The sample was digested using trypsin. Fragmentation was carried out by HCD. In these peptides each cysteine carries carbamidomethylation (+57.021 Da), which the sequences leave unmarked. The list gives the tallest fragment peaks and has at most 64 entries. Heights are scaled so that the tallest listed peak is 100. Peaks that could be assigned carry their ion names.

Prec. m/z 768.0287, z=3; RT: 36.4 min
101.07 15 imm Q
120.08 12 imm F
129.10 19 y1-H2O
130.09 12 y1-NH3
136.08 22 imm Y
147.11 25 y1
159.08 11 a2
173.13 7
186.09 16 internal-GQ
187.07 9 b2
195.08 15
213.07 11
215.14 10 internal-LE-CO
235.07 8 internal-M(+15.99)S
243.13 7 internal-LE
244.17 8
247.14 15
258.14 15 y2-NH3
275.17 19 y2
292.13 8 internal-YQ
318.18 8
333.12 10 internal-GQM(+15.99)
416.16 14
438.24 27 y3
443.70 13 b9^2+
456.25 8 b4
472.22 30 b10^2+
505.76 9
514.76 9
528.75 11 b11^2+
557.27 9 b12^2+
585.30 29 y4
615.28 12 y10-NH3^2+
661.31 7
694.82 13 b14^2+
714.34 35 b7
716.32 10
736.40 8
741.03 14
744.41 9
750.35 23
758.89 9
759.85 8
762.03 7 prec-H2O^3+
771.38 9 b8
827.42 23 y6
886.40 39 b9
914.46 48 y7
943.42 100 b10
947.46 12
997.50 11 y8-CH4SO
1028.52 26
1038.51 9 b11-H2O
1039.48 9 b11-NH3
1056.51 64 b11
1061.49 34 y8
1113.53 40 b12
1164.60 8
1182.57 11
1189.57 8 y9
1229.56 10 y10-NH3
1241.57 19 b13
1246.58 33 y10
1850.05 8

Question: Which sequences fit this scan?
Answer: DALRNSGGDGLGQM(+15.99)SLEFYQK
Match probability: 99%